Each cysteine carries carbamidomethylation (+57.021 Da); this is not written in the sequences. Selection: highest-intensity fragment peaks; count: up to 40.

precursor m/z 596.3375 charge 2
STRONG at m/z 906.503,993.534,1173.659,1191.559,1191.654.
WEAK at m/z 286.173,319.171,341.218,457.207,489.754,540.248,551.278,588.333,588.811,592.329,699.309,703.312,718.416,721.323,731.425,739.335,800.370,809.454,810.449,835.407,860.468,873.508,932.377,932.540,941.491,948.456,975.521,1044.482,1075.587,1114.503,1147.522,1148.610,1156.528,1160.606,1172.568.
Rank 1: VVSPK[hydroxyisobutyryl]YLGSR
Confidence: speculative, 30%
Other contenders: none of these [fair, 70%]
Measured neutral mass: 1190.660 Da
Fragment ions: 286.173 [b3], 319.171 [y3], 809.454 [y6], 873.508 [b7], 906.503 [y7], 975.521 [y8-H2O], 993.534 [y8], 1075.587 [y9-NH3]

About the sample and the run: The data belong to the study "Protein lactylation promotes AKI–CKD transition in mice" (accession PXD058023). Source species: Mus musculus. The sample: material: kidney. The digest was prepared with trypsin. Run on timsTOF Pro. Fragment peaks have been charge-reduced to 1+ wherever their charge could be determined.